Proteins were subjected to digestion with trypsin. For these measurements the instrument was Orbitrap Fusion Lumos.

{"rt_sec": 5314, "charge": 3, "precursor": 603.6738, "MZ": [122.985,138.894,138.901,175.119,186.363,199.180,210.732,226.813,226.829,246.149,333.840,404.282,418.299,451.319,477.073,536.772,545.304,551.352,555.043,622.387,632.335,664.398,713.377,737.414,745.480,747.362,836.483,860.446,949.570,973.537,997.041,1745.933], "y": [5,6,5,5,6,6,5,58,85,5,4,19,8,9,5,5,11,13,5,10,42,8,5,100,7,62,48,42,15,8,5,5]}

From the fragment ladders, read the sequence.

The neutral mass of the precursor (m/z 603.6738, 3+) is 1808.000 Da.

From the C-terminus, the y series, with water plus one proton (19.018) as its origin:
y1 175.119: +156.101 = R
y? 545.304: +370.185 = residues not identified by this step
y? 632.335: +87.031 = S
y? 747.362: +115.027 = D
y? 860.446: +113.084 = L/I
y? 973.537: +113.091 = L/I
Last y ion to MH+: 835.47 = residues not identified by this step

b series, read from the N-terminus, beginning at a proton (1.007):
b1 404.282: +403.275 = V with the terminal +304.21
b2 551.352: +147.070 = F
b3 622.387: +71.035 = A
b4 737.414: +115.027 = D
b5 836.483: +99.069 = V
b6 949.570: +113.087 = L/I

These steps get as far as (tmtpro)-VFADVLLDS(370.185 Da)R, leaving the gaps open. L = Leu or Ile.

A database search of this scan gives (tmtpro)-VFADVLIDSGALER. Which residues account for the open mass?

370.185: GALE, 370.185 by calculation
Total: 1808.000 Da calculated, 1808.000 Da from the precursor.

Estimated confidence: 99%
Ions assigned:
ion	m/z
y1	175.119
y5	545.304
y6	632.335
y7	747.362
y8	860.446
y9	973.537
b1	404.282
b2	551.352
b3	622.387
b4	737.414
b5	836.483
b6	949.570